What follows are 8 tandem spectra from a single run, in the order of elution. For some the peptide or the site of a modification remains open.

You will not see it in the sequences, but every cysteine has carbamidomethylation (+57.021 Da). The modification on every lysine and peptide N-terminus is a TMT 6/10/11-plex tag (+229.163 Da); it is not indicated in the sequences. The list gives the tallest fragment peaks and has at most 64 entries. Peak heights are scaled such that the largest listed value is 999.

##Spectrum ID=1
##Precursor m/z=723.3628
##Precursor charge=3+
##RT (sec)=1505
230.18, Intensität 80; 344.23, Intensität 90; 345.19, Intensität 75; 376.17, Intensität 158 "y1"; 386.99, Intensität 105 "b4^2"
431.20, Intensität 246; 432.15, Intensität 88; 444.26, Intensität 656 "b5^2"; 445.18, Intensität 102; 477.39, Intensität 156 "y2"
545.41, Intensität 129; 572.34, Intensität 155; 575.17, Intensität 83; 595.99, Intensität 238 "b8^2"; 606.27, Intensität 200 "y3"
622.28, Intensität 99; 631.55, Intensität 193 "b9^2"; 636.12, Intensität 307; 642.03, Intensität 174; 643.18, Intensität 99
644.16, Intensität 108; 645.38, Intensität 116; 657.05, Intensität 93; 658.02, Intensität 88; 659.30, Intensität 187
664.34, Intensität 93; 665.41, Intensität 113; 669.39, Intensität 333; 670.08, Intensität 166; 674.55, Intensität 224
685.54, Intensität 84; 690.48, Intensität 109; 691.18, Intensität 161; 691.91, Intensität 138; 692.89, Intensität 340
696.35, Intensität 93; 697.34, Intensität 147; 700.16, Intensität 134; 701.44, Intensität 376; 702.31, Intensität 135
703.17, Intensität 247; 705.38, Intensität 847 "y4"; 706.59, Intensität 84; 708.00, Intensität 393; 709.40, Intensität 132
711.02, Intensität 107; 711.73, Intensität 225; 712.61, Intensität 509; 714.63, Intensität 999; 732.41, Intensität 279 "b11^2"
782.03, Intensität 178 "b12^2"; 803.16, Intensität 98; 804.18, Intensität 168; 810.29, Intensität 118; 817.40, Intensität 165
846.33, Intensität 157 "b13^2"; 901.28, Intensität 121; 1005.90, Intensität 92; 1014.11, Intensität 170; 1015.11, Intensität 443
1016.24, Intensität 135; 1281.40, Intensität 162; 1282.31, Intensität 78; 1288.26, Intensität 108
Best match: QREEN(+0.98)SSEASDVETK
Conf.: 0.80
Alternatives: Q(+0.98)REENSSEASDVETK - 0.15
Taxon: Homo sapiens

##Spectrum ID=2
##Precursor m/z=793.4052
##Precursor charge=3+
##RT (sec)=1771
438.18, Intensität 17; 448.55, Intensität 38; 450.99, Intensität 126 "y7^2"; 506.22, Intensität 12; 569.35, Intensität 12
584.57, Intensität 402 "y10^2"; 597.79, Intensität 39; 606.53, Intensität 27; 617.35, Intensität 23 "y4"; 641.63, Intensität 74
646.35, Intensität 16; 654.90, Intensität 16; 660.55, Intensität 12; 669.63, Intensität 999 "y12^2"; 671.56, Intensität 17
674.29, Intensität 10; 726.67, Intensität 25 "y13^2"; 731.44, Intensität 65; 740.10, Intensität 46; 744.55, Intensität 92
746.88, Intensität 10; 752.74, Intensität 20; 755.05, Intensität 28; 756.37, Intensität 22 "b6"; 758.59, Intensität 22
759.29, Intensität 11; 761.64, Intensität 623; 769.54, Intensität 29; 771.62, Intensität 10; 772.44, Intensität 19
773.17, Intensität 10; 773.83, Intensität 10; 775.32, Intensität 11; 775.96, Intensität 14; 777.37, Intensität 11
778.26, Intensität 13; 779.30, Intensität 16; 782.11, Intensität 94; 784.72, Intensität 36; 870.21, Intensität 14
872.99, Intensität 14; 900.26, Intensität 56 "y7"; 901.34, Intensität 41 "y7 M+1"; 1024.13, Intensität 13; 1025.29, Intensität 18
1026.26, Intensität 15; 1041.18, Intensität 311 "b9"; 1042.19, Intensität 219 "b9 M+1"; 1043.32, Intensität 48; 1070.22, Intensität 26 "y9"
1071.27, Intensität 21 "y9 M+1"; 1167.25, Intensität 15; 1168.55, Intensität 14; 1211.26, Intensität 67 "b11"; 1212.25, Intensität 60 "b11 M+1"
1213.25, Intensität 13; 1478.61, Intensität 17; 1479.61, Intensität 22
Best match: VGP(+15.99)P(+15.99)GSNGNP(+15.99)GPP(+15.99)GP(+15.99)P(+15.99)GPSGK
Conf.: 0.55

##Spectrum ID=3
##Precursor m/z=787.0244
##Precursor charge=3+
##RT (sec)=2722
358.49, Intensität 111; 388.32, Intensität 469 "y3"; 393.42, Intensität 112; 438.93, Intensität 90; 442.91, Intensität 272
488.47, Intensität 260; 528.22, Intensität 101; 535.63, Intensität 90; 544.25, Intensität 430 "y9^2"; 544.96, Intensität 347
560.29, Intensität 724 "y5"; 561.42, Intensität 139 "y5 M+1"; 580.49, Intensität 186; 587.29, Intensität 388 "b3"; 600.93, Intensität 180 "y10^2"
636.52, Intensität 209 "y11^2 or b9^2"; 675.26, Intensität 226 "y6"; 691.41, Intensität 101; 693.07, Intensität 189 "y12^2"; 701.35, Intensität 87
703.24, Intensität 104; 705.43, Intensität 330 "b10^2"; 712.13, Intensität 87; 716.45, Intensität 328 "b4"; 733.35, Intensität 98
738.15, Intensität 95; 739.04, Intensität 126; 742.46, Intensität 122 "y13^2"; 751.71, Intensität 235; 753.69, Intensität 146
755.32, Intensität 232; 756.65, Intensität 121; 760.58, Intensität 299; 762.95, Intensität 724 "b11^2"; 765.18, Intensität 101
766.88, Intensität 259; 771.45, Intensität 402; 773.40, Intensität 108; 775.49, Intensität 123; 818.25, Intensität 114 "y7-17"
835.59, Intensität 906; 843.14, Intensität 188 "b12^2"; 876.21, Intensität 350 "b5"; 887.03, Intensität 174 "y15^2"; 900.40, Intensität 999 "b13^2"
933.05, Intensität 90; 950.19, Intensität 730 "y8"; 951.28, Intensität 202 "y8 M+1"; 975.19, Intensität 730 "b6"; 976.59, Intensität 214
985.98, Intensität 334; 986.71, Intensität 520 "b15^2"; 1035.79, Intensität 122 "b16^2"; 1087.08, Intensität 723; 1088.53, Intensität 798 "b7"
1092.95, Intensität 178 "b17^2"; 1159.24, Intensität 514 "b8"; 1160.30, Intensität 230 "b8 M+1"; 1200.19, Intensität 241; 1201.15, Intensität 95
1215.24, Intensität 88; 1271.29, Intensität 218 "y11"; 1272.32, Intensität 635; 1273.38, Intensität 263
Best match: NQDECVIALHDCN(+0.98)GDVNR
Conf.: 0.99
Mods: deamidation on N13; Error: -0.8 ppm; Taxon: Homo sapiens

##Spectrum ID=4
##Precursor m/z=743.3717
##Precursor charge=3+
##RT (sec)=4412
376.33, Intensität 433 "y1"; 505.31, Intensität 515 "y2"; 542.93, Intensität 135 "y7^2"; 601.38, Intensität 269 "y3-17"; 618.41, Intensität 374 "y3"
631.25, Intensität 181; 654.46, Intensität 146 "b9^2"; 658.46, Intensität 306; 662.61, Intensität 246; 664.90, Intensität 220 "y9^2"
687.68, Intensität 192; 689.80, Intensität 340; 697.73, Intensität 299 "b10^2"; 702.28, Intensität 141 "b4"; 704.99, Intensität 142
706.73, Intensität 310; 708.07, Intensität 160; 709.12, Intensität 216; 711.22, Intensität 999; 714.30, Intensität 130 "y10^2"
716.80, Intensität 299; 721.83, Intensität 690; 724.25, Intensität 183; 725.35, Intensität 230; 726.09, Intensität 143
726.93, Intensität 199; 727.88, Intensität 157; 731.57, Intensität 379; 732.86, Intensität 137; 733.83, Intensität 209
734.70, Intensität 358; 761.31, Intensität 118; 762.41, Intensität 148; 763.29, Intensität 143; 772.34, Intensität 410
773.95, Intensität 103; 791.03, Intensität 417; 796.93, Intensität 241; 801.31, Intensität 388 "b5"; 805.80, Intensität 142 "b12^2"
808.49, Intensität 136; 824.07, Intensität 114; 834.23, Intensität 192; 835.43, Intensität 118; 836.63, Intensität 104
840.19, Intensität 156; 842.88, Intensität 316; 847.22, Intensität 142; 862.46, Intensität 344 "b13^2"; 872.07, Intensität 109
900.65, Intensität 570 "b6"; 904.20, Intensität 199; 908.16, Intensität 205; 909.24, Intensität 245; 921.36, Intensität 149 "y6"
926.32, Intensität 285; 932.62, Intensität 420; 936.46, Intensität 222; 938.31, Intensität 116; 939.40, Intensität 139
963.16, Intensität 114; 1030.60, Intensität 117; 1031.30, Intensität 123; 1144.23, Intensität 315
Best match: DNENVVN(+0.98)EYSSELEK
Conf.: 0.95
Mods: deamidation on N7; Error: +1.6 ppm; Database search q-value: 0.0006; Taxon: Homo sapiens

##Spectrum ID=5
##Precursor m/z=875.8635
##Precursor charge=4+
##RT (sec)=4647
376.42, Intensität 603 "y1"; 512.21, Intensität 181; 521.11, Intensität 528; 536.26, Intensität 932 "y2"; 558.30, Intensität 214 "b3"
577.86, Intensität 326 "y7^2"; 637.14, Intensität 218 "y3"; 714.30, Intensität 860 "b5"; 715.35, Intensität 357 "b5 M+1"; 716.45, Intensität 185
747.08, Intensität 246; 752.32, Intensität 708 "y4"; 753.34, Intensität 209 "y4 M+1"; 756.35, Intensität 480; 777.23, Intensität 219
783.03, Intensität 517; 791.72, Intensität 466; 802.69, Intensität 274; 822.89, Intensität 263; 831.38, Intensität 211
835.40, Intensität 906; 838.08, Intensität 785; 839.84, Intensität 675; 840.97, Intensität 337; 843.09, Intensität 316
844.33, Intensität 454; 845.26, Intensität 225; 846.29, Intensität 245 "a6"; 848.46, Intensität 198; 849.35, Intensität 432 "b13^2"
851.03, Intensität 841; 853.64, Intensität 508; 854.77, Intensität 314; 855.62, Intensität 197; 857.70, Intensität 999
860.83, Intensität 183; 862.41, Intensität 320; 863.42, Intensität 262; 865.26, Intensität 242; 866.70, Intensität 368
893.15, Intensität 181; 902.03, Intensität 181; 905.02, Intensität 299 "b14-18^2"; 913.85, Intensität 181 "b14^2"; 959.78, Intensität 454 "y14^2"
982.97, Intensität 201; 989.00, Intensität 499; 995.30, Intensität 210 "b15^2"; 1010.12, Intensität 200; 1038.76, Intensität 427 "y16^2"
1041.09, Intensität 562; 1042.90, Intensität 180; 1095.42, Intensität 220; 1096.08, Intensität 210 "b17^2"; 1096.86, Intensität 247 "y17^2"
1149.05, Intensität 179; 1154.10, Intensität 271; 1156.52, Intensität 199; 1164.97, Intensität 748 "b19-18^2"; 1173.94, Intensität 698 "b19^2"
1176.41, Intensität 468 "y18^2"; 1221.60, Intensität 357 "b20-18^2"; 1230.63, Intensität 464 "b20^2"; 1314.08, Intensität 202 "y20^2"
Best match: VNDGVCDCCDGTDEYNSGVICEN(+0.98)TCK
Conf.: 0.98
Mods: deamidation on N23; Error: -2.8 ppm; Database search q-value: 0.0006; Taxon: Homo sapiens

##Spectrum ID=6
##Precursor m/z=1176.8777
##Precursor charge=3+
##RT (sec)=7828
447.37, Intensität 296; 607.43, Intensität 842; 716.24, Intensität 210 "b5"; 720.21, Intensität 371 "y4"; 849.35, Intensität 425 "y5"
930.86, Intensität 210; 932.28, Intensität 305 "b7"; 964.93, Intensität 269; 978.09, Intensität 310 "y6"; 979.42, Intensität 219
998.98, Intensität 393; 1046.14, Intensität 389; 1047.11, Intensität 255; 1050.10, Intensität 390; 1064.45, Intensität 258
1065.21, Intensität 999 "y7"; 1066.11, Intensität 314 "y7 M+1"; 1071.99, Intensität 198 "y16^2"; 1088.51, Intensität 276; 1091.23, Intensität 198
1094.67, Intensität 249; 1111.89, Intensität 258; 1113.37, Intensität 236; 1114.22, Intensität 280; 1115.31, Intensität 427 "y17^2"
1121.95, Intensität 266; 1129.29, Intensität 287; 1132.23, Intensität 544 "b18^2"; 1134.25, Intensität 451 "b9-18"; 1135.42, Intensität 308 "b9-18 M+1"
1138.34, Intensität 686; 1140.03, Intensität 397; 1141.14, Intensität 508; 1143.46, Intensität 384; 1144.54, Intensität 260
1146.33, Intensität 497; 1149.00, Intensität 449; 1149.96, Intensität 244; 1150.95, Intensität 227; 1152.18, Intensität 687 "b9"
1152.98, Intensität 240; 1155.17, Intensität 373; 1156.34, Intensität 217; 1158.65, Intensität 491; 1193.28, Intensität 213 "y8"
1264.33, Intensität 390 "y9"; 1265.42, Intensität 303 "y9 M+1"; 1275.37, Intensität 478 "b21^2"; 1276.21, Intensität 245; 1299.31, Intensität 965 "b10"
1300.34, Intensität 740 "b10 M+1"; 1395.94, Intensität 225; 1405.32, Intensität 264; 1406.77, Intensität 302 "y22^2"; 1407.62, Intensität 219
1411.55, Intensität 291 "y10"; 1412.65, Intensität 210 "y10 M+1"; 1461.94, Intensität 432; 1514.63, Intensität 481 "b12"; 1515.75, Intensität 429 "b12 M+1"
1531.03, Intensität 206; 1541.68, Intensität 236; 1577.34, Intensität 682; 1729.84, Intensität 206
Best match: EGTQASEGYFSQSQEEEFAQSEELCAK via the M+1 peak
Conf.: 0.35
Alternatives: EGTQASEGYFSQSQ(+0.98)EEEFAQSEELCAK - 0.20; EGTQASEGYFSQ(+0.98)SQEEEFAQSEELCAK - 0.15; EGTQASEGYFSQSQEEEFAQ(+0.98)SEELCAK - 0.15
Taxon: Homo sapiens

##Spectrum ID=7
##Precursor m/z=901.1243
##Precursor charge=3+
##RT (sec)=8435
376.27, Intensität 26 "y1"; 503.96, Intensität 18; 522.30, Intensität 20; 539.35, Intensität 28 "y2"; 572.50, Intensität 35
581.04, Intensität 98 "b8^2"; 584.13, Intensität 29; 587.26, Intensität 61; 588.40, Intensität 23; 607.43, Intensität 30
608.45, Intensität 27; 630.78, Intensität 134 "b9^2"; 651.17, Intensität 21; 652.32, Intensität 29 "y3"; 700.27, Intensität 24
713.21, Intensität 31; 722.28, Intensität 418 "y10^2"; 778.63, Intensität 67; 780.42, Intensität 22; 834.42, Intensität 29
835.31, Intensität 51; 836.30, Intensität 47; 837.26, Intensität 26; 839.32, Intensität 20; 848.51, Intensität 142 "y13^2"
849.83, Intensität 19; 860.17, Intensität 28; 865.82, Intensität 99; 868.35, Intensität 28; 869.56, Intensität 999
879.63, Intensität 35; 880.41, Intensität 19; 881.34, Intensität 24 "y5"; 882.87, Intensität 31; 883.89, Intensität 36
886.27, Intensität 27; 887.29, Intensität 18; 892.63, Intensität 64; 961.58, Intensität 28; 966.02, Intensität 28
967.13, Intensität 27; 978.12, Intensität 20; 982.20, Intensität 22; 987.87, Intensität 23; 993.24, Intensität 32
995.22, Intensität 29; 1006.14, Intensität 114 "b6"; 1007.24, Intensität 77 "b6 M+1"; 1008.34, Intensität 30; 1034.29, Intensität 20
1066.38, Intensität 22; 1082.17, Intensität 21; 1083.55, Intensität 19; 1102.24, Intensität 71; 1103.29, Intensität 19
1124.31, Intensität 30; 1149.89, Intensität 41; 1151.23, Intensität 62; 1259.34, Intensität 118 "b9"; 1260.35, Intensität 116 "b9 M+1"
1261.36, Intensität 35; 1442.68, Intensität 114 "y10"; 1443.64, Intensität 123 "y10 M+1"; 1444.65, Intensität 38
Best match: YEPCLNPGVPEN(+0.98)GYQTLYK
Conf.: 0.90
Alternatives: YEPCLNPGVPENGYQ(+0.98)TLYK - 0.05
Mods: deamidation on N12; Error: -0.0 ppm; Taxon: Homo sapiens

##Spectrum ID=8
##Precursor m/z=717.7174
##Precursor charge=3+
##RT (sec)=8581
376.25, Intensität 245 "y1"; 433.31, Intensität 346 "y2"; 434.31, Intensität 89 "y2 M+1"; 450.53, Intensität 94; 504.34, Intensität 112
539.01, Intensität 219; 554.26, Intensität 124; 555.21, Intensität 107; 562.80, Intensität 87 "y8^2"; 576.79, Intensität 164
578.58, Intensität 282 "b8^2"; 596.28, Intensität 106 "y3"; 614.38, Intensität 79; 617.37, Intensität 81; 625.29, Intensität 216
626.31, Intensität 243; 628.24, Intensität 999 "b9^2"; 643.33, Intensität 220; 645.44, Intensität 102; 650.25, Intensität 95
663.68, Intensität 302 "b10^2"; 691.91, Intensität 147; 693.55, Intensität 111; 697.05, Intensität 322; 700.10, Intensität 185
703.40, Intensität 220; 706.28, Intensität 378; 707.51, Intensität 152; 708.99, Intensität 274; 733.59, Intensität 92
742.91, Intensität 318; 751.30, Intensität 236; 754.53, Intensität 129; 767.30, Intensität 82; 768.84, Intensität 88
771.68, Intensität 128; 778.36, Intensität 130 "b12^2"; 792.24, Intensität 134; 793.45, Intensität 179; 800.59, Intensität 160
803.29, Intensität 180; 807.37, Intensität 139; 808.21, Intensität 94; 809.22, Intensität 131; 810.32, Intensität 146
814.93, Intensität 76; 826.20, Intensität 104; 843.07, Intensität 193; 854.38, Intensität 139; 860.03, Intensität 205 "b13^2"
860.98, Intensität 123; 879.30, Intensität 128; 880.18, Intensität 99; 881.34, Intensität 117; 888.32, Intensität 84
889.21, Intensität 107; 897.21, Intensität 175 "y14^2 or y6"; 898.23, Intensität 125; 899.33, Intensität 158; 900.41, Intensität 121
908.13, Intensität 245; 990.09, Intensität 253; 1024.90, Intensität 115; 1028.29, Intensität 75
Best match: ELAQQ(+0.98)VQQVADDYGK
Conf.: 0.45
Alternatives: ELAQ(+0.98)QVQQVADDYGK - 0.45
Taxon: Homo sapiens

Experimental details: Sample source (organism): Homo sapiens. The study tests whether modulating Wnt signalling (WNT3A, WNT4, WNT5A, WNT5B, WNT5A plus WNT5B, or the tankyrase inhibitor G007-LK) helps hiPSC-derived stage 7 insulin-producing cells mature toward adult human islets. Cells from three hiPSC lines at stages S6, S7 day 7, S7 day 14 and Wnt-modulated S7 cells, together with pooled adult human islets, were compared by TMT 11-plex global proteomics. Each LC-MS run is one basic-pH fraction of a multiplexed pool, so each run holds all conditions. Sample conditions: run type: fraction series; material: hiPSC-derived pancreatic endocrine cells and adult pancreatic islets (mixed in TMT pool); extract: basic pH reversed-phase peptide fraction. The protein sample was treated with trypsin for digestion. Measured on Orbitrap Fusion (CID). Fragment tolerance: 0.5 m/z.